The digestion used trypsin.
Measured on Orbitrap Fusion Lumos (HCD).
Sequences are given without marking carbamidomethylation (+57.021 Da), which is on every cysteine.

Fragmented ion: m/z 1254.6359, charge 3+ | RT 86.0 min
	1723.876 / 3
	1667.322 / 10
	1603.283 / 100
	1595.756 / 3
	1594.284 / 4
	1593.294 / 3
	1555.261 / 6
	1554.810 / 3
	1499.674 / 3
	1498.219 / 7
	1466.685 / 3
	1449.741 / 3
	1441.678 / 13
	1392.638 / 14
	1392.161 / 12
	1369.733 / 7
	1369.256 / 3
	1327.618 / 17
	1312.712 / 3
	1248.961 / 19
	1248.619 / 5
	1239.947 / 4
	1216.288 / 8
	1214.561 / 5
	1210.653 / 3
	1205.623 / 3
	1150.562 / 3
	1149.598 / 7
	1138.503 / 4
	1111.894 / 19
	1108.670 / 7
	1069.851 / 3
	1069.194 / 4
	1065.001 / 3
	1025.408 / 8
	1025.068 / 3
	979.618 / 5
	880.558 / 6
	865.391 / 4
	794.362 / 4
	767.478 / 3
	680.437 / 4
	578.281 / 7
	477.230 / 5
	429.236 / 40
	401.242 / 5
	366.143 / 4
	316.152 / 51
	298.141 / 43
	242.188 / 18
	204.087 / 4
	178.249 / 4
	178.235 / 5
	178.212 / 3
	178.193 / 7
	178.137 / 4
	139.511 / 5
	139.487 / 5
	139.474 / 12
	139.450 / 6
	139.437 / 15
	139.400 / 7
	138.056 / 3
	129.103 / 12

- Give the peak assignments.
  477.230 -> y5, 578.281 -> y6 +T, 794.362 -> y8 +SE, 865.391 -> y9 +A, 1025.408 -> y10 +C, 1138.503 -> y11 +L, 1466.685 -> y14 +NTL, 1065.001 -> y19++, 1214.561 -> y22++ +GIE, 1327.618 -> y24++ +PE, 1392.161 -> y25++ +E, 1441.678 -> y26++ +V, 1498.219 -> y27++ +L, 1603.283 -> y29++ +PL, 1667.322 -> y30++ +K, 1723.876 -> y31++ +I, 1216.288 -> y33+++ +TV, 316.152 -> b3 +DTV, 429.236 -> b4 +I, 767.478 -> b7 +KPL, 880.558 -> b8 +L, 979.618 -> b9 +V, 1108.670 -> b10 +E, 1205.623 -> b21++, 1312.712 -> b23++ +TL, 1369.256 -> b24++ +L, 129.103 -> y1-H2O, 1595.756 -> y15-H2O, 1594.284 -> y29-H2O++, 298.141 -> b3-H2O, 401.242 -> a4, 1248.619 -> parent-H2O+++, 1248.961 -> parent-NH3+++, 242.188 -> int IK

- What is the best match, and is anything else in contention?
  DTVIKPLLVEPEGIEREETFNTLLCASETGGSEK
Estimated confidence: 99%